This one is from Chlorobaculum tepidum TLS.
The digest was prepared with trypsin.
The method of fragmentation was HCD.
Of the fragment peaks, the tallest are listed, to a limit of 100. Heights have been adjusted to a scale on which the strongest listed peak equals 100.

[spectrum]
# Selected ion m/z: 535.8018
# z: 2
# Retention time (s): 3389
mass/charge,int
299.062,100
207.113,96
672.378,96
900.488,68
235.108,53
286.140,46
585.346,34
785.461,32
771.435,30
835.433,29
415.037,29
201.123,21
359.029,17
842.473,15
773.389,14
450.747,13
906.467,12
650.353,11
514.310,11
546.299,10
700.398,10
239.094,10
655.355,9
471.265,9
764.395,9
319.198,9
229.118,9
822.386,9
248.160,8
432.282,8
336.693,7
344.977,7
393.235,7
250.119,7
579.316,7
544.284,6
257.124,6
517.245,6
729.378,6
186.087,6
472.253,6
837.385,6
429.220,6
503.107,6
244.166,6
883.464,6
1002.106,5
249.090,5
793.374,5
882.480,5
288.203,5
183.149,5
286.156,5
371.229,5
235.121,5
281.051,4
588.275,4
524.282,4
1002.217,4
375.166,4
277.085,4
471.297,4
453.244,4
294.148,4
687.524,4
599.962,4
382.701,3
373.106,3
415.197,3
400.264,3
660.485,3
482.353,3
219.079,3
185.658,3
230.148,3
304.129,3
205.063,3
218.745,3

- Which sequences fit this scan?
  1. GIDLSANRPK [0.99]

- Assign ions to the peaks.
  244.166 = y(2), 286.140 = b(3), 336.693 = y(6)^2, 393.235 = y(7)^2, 400.264 = y(3), 429.220 = int SANR, 450.747 = y(8)^2, 514.310 = y(4), 585.346 = y(5), 655.355 = y(6)-17, 672.378 = y(6), 785.461 = y(7), 882.480 = y(8)-18, 883.464 = y(8)-17, 900.488 = y(8)
Probably mixed in: YAANAM(ox)LATK (2+, m/z 535.27): 235.108 = b(2), 248.160 = y(2), 319.198 = y(3), 432.282 = y(4), 579.316 = y(5), 650.353 = y(6), 764.395 = y(7), 822.386 = b(8), 835.433 = y(8), 906.467 = y(9)